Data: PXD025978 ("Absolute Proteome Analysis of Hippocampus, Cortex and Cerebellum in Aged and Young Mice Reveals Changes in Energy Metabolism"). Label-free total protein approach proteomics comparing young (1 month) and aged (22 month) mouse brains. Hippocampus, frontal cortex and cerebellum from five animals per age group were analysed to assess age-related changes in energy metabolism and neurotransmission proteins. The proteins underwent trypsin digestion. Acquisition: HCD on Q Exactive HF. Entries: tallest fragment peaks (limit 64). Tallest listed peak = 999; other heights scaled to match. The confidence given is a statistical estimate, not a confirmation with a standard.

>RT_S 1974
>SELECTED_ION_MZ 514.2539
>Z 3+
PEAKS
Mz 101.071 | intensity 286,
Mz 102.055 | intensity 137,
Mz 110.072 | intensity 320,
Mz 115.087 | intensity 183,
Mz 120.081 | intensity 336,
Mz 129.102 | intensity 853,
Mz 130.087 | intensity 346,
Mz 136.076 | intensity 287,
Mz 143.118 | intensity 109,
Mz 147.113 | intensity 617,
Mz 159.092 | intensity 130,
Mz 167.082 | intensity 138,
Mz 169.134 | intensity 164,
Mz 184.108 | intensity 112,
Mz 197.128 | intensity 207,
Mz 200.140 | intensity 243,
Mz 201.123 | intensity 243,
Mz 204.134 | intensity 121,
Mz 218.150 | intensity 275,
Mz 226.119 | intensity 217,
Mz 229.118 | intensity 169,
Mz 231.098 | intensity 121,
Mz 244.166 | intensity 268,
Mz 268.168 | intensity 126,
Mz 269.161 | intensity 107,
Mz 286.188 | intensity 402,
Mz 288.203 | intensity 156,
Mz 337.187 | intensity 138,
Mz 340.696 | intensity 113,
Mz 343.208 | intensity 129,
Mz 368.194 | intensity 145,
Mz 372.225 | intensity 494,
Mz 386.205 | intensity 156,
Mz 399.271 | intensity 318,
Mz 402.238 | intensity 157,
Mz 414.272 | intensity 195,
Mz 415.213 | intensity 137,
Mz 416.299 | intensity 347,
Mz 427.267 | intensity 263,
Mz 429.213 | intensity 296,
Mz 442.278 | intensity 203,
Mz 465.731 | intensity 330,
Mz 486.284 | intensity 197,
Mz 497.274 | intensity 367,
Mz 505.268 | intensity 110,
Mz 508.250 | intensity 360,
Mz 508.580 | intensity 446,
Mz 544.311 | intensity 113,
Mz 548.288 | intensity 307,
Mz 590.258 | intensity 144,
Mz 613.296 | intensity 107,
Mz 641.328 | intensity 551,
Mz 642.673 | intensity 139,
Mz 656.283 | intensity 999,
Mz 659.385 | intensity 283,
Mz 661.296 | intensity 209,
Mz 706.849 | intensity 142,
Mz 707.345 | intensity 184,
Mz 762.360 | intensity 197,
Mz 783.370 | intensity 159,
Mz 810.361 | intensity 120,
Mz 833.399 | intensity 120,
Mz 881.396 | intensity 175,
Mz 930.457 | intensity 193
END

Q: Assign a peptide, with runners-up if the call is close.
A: {"QMWSGRDTHVAPR": "firm"}

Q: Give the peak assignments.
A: y3 at 343.21; y4 at 442.28; y6++ at 340.70; y10++ at 548.29; y11++ at 641.33; y12++ at 706.85; a1 at 101.07; prec-H2O+++ at 508.25; prec-NH3+++ at 508.58; H immonium at 110.07; W immonium at 159.09; y12++ M+1 at 707.35